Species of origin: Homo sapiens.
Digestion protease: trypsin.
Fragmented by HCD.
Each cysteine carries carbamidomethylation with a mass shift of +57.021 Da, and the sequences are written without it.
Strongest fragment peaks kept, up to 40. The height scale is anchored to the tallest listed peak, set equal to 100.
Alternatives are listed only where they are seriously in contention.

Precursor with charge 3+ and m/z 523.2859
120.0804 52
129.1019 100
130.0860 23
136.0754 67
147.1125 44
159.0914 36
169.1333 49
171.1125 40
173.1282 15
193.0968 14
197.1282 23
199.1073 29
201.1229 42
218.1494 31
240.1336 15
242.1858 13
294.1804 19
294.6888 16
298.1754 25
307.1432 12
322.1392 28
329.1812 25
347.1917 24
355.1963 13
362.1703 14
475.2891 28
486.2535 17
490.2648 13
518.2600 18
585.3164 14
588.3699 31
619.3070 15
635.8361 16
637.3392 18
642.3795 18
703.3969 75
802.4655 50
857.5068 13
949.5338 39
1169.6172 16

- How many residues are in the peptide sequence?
  14 residues in total.

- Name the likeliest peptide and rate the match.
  {"TPVTGYFVDLKEAK": 0.99}

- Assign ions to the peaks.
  [(129.1019, "y1-H2O"), (703.3969, "y6"), (136.0754, "Y immonium"), (120.0804, "F immonium"), (802.4655, "y7"), (169.1333, "int(PV-CO)"), (147.1125, "y1"), (201.1229, "y2-NH3"), (171.1125, "a2"), (949.5338, "y8"), (218.1494, "y2"), (588.3699, "y5"), (199.1073, "b2"), (475.2891, "y4"), (322.1392, "int(TGY)"), (298.1754, "b3"), (329.1812, "y3-H2O"), (347.1917, "y3"), (197.1282, "int(PV)"), (130.0860, "y1-NH3"), (518.2600, "int(PVTGY)"), (486.2535, "int(DLKE)"), (294.6888, "y5++"), (635.8361, "y11++"), (1169.6172, "y10"), (619.3070, "b6"), (362.1703, "int(FVD)"), (585.3164, "y10++"), (355.1963, "int(PVTG)"), (242.1858, "int(LK)")]